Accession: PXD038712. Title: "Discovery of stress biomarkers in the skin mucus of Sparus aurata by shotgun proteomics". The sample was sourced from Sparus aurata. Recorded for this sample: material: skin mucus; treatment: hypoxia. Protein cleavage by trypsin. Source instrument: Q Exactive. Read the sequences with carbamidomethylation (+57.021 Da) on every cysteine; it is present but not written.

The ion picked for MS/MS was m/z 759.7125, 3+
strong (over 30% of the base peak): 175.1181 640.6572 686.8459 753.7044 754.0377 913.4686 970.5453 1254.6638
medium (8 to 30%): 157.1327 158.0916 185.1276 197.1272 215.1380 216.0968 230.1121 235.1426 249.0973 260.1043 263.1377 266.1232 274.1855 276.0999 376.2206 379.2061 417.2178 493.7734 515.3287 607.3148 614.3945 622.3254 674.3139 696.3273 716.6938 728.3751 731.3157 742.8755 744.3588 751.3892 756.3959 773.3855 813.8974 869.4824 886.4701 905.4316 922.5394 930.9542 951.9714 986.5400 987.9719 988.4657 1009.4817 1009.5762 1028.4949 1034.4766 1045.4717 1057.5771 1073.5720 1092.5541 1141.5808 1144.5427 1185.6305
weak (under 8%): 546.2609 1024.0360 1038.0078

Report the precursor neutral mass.
2276.116 Da. Working: subtract the proton mass 1.00728 from the m/z, then multiply by 3.

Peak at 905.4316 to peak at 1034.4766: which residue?
With a residue mass of 129.0426, glutamate (E) matches the gap of 129.0450.

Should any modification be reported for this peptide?
No, none.

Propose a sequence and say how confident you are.
  ELDYIRDESNRLVQENQR	99%

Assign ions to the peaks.
754.0377 p-NH3+++; 640.6572 y15+++; 753.7044 p-H2O+++; 686.8459 y11++; 175.1181 y1; 215.1380 a2; 622.3254 y10++; 716.6938 y17+++; 813.8974 y13-NH3++; 1009.4817 y16-NH3++; 905.4316 b7; 744.3588 y12++; 886.4701 y7; 773.3855 y6; 988.4657 b16++ isotope; 417.2178 y3; 674.3139 y5; 930.9542 b15++; 696.3273 b11++; 158.0916 y1-NH3; 951.9714 y15-NH3++; 987.9719 b16++; 1034.4766 b8; 546.2609 y4